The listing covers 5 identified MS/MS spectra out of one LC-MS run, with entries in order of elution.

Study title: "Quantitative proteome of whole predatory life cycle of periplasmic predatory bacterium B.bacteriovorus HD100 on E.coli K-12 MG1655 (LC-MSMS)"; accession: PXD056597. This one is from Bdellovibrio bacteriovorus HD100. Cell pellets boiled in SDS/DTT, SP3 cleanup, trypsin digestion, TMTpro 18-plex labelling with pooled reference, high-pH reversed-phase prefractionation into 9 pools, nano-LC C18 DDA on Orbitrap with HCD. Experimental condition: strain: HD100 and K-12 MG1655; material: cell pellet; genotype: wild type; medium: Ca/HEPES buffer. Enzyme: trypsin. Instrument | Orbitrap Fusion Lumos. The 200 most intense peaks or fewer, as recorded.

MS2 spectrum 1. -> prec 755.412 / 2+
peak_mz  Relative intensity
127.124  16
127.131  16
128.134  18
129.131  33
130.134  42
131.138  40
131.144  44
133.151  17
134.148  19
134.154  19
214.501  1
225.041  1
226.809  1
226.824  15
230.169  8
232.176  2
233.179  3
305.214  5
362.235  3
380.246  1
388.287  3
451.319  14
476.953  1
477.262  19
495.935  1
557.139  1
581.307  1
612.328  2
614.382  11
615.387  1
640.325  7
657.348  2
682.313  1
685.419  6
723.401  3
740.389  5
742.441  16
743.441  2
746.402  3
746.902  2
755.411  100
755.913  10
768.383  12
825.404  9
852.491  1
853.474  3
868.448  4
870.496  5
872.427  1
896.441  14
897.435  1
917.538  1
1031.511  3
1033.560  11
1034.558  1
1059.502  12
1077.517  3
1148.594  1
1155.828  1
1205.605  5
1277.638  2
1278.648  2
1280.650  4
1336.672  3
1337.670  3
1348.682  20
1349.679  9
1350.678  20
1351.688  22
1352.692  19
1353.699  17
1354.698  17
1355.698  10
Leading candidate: (tmtpro)-GDYQGAYK(tmtpro) - 99%
Organism: Bdellovibrio bacteriovorus; Precursor neutral mass: 1508.809 Da
Fragment annotation:
127.124,reporter
127.131,reporter
128.134,reporter
129.131,reporter
130.134,reporter
131.138,reporter
131.144,reporter
133.151,reporter
134.148,reporter
134.154,reporter
305.214,cleaved tag
362.235,b1
451.319,y1
477.262,b2
612.328,a3
614.382,y2
615.387,y2 isotope
640.325,b3
685.419,y3
740.389,a4
742.441,y4
743.441,y4 isotope
746.402,parent-H2O²⁺
746.902,parent-H2O²⁺ isotope
755.411,parent²⁺
755.913,parent²⁺ isotope
768.383,b4
825.404,b5
853.474,y5-NH3
868.448,a6
870.496,y5
896.441,b6
1031.511,a7
1033.560,y6
1034.558,y6 isotope
1059.502,b7
1148.594,y7

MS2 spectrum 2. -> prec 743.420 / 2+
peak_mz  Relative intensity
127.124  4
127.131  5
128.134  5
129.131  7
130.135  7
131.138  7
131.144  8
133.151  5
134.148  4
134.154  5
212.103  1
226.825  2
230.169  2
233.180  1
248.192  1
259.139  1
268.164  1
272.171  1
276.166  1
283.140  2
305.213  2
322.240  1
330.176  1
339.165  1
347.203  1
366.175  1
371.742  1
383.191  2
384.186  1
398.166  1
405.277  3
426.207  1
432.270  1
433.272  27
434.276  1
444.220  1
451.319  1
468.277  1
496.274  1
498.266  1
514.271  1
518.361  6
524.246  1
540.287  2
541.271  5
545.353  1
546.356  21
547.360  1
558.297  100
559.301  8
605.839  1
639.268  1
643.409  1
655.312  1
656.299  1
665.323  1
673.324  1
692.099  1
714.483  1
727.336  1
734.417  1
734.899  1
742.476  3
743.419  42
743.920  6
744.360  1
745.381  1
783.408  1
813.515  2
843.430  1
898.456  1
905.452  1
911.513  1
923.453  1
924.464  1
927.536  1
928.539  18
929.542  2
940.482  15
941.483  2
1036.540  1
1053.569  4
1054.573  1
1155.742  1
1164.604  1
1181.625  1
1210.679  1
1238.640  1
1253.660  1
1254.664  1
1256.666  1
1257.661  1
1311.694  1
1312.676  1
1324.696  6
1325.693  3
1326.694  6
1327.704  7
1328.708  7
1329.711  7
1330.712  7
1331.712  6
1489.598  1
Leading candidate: (tmtpro)-QIPVADPNATR - 90%
Organism: Bdellovibrio bacteriovorus; Precursor neutral mass: 1484.825 Da
Fragment annotation:
127.124,reporter
127.131,reporter
128.134,reporter
129.131,reporter
130.135,reporter
131.138,reporter
131.144,reporter
133.151,reporter
134.148,reporter
134.154,reporter
212.103,internal-PN
259.139,y2-NH3
268.164,internal-PVA
276.166,y2
283.140,internal-PNA
305.213,cleaved tag
330.176,y3-NH3
347.203,y3
383.191,internal-PVAD
384.186,internal-PNAT
398.166,internal-ADPN
405.277,a1
433.272,b1
434.276,b1 isotope
444.220,y4-NH3
518.361,a2
540.287,y5-H2O
541.271,y5-NH3
546.356,b2
547.360,b2 isotope
558.297,y5
559.301,y5 isotope
643.409,b3
655.312,y6-H2O
656.299,y6-NH3
673.324,y6
727.336,y7-NH3
734.417,parent-H2O²⁺
734.899,parent-NH3²⁺
743.419,parent²⁺
743.920,parent²⁺ isotope
813.515,b5
843.430,y8
911.513,b6-NH3
923.453,y9-NH3
924.464,y9-NH3 isotope
928.539,b6
929.542,b6 isotope
940.482,y9
941.483,y9 isotope
1036.540,y10-NH3
1053.569,y10
1054.573,y10 isotope
1210.679,b9

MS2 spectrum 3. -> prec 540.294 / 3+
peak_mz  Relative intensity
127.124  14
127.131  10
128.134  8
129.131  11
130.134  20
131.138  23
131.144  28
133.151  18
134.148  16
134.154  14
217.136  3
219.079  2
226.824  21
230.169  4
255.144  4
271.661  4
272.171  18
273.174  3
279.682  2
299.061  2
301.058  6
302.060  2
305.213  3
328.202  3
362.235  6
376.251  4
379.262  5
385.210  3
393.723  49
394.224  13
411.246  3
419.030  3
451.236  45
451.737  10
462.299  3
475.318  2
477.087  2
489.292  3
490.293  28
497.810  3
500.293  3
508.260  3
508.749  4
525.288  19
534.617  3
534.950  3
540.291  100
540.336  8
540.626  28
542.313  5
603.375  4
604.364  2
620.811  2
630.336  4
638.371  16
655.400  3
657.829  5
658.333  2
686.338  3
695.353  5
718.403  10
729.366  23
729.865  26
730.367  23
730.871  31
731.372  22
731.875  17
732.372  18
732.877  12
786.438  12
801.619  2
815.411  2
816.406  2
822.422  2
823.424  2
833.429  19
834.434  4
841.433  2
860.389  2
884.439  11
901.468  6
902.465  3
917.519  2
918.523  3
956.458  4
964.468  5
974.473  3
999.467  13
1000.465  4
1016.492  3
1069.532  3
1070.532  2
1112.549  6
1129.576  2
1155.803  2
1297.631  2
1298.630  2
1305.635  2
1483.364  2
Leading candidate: (tmtpro)-GQIDDMLNRPR - 99%
Organism: Bdellovibrio bacteriovorus; Precursor neutral mass: 1617.860 Da
Fragment annotation:
127.124,reporter
127.131,reporter
128.134,reporter
129.131,reporter
130.134,reporter
131.138,reporter
131.144,reporter
133.151,reporter
134.148,reporter
134.154,reporter
255.144,y2-NH3
271.661,y4²⁺
272.171,y2
273.174,y2 isotope
305.213,cleaved tag
328.202,y5²⁺
362.235,b1
385.210,y6-NH3²⁺
393.723,y6²⁺
394.224,y6²⁺ isotope
411.246,y3-NH3
451.236,y7²⁺
451.737,y7²⁺ isotope
462.299,a2
490.293,b2
508.749,y8²⁺
525.288,y4-NH3
534.617,parent-NH3³⁺
534.950,parent-NH3³⁺ isotope
540.291,parent³⁺
540.626,parent³⁺ isotope
542.313,y4
603.375,b3
620.811,y10-NH3²⁺
638.371,y5-NH3
655.400,y5
718.403,b4
786.438,y6
815.411,b5-H2O
816.406,b5-NH3
833.429,b5
834.434,b5 isotope
884.439,y7-NH3
901.468,y7
902.465,y7 isotope
964.468,b6
999.467,y8-NH3
1000.465,y8-NH3 isotope
1016.492,y8
1112.549,y9-NH3
1129.576,y9

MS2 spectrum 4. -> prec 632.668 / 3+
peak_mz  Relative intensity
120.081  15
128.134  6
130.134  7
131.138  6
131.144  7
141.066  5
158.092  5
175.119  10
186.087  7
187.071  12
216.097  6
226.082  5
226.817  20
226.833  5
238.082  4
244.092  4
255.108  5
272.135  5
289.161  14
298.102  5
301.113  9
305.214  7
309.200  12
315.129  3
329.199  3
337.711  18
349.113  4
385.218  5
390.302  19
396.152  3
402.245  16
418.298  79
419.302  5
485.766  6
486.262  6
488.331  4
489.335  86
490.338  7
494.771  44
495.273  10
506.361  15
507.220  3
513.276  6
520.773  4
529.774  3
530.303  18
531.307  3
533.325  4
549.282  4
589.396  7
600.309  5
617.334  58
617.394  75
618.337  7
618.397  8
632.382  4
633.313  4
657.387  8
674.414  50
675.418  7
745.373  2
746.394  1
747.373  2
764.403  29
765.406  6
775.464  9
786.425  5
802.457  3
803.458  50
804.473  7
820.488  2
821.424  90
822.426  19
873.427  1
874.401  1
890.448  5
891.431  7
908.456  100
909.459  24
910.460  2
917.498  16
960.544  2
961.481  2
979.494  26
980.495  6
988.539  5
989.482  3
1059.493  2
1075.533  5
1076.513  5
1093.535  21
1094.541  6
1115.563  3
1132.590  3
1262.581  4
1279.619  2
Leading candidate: (tmtpro)-IAQGENASGFSQINR - 99%
Organism: Bdellovibrio bacteriovorus; Precursor neutral mass: 1894.982 Da
Fragment annotation:
120.081,immonium F
128.134,reporter
130.134,reporter
131.138,reporter
131.144,reporter
158.092,y1-NH3
175.119,y1
186.087,internal-QG
187.071,internal-GE
216.097,internal-SQ
226.082,internal-EN-H2O
244.092,internal-EN
272.135,y2-NH3
289.161,y2
301.113,internal-GEN
305.214,cleaved tag
315.129,internal-QGE
385.218,y3-NH3
390.302,a1
402.245,y3
418.298,b1
419.302,b1 isotope
489.335,b2
490.338,b2 isotope
513.276,y4-NH3
530.303,y4
531.307,y4 isotope
589.396,a3
600.309,y5-NH3
617.334,y5
617.394,b3
618.337,y5 isotope
618.397,b3 isotope
657.387,b4-NH3
674.414,b4
675.418,b4 isotope
746.394,y6-H2O
747.373,y6-NH3
764.403,y6
765.406,y6 isotope
775.464,a5
786.425,b5-NH3
803.458,b5
821.424,y7
822.426,y7 isotope
890.448,y8-H2O
891.431,y8-NH3
908.456,y8
909.459,y8 isotope
910.460,y8 2nd isotope
917.498,b6
960.544,a7
961.481,y9-H2O
979.494,y9
980.495,y9 isotope
988.539,b7
1075.533,y10-H2O
1076.513,y10-NH3
1093.535,y10
1094.541,y10 isotope
1115.563,b9-NH3
1132.590,b9
1262.581,y12-NH3

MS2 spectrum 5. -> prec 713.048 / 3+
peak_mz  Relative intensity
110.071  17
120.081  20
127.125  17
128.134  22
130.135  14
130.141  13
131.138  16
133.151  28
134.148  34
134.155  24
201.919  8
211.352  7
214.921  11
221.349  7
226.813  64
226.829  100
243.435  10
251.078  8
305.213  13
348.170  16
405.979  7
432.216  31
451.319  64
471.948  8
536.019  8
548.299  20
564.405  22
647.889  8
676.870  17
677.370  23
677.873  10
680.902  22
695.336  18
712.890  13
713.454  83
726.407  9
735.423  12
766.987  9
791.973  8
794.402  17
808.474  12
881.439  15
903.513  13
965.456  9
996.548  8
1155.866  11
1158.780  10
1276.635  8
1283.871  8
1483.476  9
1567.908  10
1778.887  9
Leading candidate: (tmtpro)-DQM(ox)VSFLTSDEIK(tmtpro) - 99%
Organism: Bdellovibrio bacteriovorus; Precursor neutral mass: 2136.122 Da
Fragment annotation:
120.081,immonium F
127.125,reporter
128.134,reporter
130.135,reporter
130.141,reporter
131.138,reporter
133.151,reporter
134.148,reporter
134.155,reporter
305.213,cleaved tag
451.319,y1
548.299,b2
564.405,y2
695.336,b3
794.402,b4
808.474,y4
881.439,b5
996.548,y6